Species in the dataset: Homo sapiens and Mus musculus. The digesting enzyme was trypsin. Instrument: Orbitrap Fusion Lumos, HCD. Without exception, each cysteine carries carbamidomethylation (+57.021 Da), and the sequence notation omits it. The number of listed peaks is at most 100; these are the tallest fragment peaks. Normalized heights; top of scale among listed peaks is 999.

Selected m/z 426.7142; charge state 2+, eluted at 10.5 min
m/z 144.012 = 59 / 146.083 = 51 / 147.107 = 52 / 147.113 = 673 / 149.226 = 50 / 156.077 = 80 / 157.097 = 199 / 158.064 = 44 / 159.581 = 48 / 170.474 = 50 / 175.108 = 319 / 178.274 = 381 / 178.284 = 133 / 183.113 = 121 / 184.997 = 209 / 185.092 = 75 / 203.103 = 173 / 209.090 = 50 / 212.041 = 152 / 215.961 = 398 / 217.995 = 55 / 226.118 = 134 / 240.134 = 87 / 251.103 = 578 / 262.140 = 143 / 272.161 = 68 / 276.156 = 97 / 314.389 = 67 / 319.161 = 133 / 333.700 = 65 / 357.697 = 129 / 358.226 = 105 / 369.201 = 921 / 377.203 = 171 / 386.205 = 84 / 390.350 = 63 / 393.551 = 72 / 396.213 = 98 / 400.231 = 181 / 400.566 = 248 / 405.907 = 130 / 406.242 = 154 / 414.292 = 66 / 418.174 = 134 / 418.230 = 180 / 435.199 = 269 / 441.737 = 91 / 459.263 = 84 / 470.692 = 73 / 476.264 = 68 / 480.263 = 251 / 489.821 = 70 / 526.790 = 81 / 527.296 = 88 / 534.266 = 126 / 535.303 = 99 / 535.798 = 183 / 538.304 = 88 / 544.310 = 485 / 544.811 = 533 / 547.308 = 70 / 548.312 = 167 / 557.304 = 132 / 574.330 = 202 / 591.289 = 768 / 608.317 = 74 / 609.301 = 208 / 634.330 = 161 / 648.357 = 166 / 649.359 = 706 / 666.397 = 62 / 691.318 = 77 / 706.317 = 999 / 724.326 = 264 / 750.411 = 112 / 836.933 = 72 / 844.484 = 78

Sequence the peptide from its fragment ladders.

Converting the precursor at m/z 426.7142 (2+) to neutral mass gives 851.414 Da.

y-ion ladder, read starting at the C-terminus, from H2O plus a proton (19.018):
y1 147.113: +128.095 = K
y2 262.140: +115.027 = D
y3 319.161: +57.021 = G
y4 418.230: +99.069 = V
y5 574.330: +156.100 = R
End of the y ladder to MH+: 278.09 = a gap that may be D + Y, or F + M, or M + M(+15.99) (this step gives no order)

b ladder as read from the N-terminus, with a proton (1.007) as the base:
b? 435.199: +434.192 = residues left unassigned
b? 534.266: +99.067 = V
b? 591.289: +57.023 = G
b? 706.317: +115.028 = D
(MH+ - H2O) less the final b ion: 128.09 = K

These singly charged ions give only part of the sequence: [278.09 Da]RVGDK.

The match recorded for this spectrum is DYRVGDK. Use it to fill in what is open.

- DY: calculated 278.090, observed 278.09
The whole peptide comes to 851.414 Da, against 851.414 measured.

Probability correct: 99%
Assigned peaks:
147.113: y1
262.140: y2
319.161: y3
418.230: y4
574.330: y5
369.201: y6 2+
435.199: b3
534.266: b4
591.289: b5
706.317: b6
557.304: y5-NH3
418.174: b3-NH3
251.103: a2
476.264: int YRVG